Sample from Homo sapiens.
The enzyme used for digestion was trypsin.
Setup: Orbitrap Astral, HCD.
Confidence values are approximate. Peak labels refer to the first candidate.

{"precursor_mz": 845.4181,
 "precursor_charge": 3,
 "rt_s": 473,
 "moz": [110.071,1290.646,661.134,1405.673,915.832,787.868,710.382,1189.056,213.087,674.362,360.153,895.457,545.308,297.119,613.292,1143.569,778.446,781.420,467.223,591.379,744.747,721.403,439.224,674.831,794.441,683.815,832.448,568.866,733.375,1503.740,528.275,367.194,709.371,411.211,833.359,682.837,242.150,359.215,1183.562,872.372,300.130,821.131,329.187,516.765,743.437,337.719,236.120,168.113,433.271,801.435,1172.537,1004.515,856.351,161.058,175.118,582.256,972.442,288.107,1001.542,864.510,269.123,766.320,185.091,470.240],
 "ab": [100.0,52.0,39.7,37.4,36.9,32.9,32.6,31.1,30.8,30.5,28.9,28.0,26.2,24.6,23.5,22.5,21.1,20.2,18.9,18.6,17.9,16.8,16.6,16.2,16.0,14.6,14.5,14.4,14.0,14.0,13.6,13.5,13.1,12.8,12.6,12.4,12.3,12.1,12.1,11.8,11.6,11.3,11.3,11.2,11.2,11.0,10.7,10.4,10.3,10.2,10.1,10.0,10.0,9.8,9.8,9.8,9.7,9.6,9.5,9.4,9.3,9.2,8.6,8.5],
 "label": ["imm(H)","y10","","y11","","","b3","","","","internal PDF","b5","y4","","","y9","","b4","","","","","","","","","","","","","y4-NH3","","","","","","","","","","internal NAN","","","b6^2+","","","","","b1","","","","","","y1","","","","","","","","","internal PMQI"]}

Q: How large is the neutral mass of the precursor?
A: First m/z − 1.00728, then × 3: 2533.232 Da.

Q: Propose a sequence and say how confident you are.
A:
#1 (tmtpro)-QYNANHPDFPMQIEQLER, near certain